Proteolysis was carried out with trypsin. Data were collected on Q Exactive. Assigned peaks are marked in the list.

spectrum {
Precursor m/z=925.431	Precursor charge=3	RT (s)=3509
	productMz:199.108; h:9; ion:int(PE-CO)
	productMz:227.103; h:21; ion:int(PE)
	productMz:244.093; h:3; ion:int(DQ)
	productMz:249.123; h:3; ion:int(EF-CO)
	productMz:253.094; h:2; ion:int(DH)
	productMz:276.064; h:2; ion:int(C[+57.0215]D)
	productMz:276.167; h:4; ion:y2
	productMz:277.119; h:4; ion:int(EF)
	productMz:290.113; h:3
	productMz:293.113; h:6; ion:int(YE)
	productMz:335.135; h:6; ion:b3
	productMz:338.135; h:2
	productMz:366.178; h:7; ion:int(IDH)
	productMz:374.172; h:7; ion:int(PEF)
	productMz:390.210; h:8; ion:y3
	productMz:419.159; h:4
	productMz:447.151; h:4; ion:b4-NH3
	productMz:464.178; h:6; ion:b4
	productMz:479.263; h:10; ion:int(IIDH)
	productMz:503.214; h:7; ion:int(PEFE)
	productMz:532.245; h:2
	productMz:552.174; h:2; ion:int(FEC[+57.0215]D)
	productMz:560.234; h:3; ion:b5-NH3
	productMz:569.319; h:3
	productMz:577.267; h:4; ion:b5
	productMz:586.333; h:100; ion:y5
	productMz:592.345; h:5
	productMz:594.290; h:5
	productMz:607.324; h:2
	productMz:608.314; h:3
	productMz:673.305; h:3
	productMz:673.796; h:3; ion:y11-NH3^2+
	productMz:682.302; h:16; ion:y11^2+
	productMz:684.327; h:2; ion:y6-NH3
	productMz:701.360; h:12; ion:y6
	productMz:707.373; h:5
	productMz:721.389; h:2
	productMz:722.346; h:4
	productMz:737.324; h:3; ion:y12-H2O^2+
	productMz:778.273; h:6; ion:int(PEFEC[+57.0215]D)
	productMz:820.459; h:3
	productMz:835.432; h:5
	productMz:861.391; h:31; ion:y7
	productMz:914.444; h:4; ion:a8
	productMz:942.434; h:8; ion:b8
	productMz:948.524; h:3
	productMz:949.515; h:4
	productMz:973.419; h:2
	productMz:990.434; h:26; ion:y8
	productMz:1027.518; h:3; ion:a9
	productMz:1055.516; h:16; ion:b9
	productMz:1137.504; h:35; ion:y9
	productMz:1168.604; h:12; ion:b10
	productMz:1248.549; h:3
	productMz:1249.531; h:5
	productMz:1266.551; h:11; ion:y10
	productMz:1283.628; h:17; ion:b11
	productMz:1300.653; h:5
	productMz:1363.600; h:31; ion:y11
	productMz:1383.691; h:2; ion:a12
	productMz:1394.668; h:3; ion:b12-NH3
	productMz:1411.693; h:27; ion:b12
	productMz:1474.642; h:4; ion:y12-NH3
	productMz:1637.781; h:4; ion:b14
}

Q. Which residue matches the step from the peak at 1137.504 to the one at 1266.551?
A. The match is glutamate (E): gap 129.047, residue mass 129.043.

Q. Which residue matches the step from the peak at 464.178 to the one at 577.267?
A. The two peaks differ by 113.089; this matches leucine or isoleucine (L/I), residue mass 113.084.

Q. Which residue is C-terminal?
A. It is arginine (R).

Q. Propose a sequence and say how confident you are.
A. GNYEIIDHLLDQPEFEC[+57.0215]DPVNTR
Reliability: secure, 99%

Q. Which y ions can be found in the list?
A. y2, y3, y5, y6, y7, y8, y9, y10 and y11.

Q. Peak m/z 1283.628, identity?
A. For m/z 1283.628, the assignment is b11: the first 11 residues (GNYEIIDHLLD), charge 1+.

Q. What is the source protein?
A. Uncharacterized protein (FUG_LOCUS578, A0A2H3FQ33, Gibberella zeae), residues 63 to 85.

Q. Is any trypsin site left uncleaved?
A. Missed cleavages: none.